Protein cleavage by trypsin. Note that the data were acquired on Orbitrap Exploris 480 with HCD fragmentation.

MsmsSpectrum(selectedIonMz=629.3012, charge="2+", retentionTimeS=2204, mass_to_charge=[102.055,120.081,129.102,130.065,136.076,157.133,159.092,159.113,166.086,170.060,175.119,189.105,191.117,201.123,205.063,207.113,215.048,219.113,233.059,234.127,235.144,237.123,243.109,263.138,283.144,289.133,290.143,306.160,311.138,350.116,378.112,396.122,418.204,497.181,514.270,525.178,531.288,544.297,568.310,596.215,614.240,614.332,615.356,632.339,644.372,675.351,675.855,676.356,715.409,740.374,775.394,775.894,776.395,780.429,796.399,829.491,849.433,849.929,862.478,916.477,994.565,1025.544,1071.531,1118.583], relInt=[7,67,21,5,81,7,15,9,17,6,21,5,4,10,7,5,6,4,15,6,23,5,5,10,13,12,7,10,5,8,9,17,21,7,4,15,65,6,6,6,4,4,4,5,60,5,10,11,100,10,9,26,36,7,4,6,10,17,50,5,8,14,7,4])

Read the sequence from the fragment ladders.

Neutral precursor mass: 1256.588 Da, from m/z 629.3012 at charge 2+.

y series, read from the C-terminus, starting from water plus a proton (19.018):
y1 175.119: +156.101 = R
y2 290.143: +115.024 = D
y3 418.204: +128.061 = Q
y4 531.288: +113.084 = L/I
y5 644.372: +113.084 = L/I
y6 715.409: +71.037 = A
y7 862.478: +147.069 = F
y8 1025.544: +163.066 = Y
Spacing between the final y ion and MH+: 232.05 = maybe C + E; order not shown

b series, N-terminal residue first, counted from a proton (1.007):
b2 233.059: +232.052 = maybe C + E; order not shown
b3 396.122: +163.063 = Y

The steps fix (232.052 Da)YFALLQDR, where a mass stands for residues that they leave open. L stands for leucine or isoleucine, which have the same mass.

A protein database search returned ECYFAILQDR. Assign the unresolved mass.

EC accounts for the 232.052 gap (calc. 232.052).
Its calculated mass is 1256.586 Da, and the precursor gives 1256.588.

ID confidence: very strong
Explained peaks:
175.119: y1
290.143: y2
418.204: y3
531.288: y4
644.372: y5
715.409: y6
862.478: y7
1025.544: y8
233.059: b2
396.122: b3
215.048: b2-H2O
378.112: b3-H2O
525.178: b4-H2O
596.215: b5-H2O
102.055: a1
205.063: a2
191.117: FA-CO internal
219.113: FA internal
283.144: YF-CO internal
311.138: YF internal
120.081: Imm-F
136.076: Imm-Y